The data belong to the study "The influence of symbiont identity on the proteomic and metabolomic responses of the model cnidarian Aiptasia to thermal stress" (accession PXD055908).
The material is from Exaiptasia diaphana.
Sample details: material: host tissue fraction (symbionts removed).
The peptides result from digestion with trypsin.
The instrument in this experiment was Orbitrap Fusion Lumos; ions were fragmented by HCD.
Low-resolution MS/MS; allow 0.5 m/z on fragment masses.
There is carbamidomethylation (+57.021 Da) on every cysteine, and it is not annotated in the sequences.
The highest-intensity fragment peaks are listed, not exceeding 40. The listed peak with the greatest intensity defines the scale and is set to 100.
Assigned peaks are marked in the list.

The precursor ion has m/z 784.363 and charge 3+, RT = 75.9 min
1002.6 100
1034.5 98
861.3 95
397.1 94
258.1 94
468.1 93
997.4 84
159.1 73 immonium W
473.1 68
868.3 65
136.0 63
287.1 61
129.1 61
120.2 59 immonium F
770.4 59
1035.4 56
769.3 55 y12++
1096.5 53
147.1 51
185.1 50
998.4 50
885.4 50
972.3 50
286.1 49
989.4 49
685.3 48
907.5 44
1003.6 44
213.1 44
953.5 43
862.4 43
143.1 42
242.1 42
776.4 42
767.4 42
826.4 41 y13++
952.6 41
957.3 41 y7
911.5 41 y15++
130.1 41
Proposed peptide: NTQGEGLDFVGEFTTEHQWR
Reliability: uncertain, 60%
Neutral mass: 2350.067 Da